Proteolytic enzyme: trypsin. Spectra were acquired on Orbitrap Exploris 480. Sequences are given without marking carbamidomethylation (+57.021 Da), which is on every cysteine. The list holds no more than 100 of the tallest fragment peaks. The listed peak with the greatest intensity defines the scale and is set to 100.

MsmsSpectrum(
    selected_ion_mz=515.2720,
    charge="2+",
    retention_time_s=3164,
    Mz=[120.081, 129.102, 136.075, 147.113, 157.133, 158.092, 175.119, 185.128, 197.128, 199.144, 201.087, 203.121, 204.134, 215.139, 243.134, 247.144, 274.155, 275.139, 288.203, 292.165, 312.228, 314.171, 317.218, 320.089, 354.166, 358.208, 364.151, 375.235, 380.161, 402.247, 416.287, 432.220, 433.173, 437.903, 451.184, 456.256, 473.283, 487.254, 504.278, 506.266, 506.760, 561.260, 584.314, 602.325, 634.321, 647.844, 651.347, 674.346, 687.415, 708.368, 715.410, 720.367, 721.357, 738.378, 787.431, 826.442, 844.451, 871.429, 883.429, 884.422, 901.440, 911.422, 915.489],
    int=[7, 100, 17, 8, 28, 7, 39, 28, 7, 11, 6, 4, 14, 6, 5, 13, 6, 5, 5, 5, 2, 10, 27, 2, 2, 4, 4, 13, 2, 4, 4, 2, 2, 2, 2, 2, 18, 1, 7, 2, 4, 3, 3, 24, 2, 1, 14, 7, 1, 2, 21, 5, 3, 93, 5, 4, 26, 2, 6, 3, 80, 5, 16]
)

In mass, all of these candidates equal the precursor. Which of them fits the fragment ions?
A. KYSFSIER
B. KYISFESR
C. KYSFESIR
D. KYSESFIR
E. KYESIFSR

Which one? C, KYSFESIR. The b and y ion matches total 6 for A, 4 for B, 8 for C, 6 for D and 4 for E.

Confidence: 0.99
Fragment ions: 120.081: imm(F); 136.075: imm(Y); 158.092: y_1-NH3+; 175.119: y_1+; 274.155: b_2-H2O+; 275.139: b_2-NH3+; 288.203: y_2+; 292.165: b_2+; 358.208: y_3-NH3+; 364.151: int SFE; 375.235: y_3+; 451.184: int SFES; 487.254: y_4-NH3+; 504.278: y_4+; 506.266: p-H2O++; 506.760: p-NH3++; 634.321: y_5-NH3+; 651.347: y_5+; 720.367: y_6-H2O+; 721.357: y_6-NH3+; 738.378: y_6+; 883.429: y_7-H2O+; 884.422: y_7-NH3+; 901.440: y_7+
Likely also present: LAELEAQVR (2+, m/z 514.79): 185.128: b_2+; 314.171: b_3+; 402.247: y_3+; 473.283: y_4+; 602.325: y_5+; 715.410: y_6+; 844.451: y_7+; 915.489: y_8+